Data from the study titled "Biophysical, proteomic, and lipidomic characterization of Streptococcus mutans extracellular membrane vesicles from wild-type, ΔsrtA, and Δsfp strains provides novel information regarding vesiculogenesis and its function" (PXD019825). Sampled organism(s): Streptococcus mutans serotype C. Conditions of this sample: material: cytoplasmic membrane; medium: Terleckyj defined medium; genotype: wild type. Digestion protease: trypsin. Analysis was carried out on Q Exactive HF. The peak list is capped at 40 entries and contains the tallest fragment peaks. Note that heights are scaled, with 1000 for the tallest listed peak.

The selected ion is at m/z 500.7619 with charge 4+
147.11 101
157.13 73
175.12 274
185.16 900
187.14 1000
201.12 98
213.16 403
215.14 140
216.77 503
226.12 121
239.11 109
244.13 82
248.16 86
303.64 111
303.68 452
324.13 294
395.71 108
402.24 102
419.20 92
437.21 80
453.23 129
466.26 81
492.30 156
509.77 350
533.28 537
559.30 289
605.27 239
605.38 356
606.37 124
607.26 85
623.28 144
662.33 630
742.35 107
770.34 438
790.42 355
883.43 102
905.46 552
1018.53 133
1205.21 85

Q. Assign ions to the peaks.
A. [(175.12, "y1 +R"), (402.24, "y3 +NL"), (533.28, "y4 +M"), (662.33, "y5 +E"), (790.42, "y6 +K"), (395.71, "y6 2+"), (905.46, "y7 +D"), (453.23, "y7 2+"), (1018.53, "y8 +L"), (509.77, "y8 2+"), (559.30, "y9 2+ +V"), (324.13, "b3 +EGH"), (437.21, "b4 +L"), (623.28, "b6 +AD"), (770.34, "b7 +F"), (883.43, "b8 +I"), (419.20, "b4-H2O"), (605.27, "b6-H2O"), (742.35, "a7"), (185.16, "IV-CO internal"), (213.16, "IV internal"), (244.13, "DK internal")]

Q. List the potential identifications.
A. EGHLADFIVLDKEMNLR
Conf.: 0.99

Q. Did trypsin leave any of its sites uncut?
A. Missed sites: 1, after K12.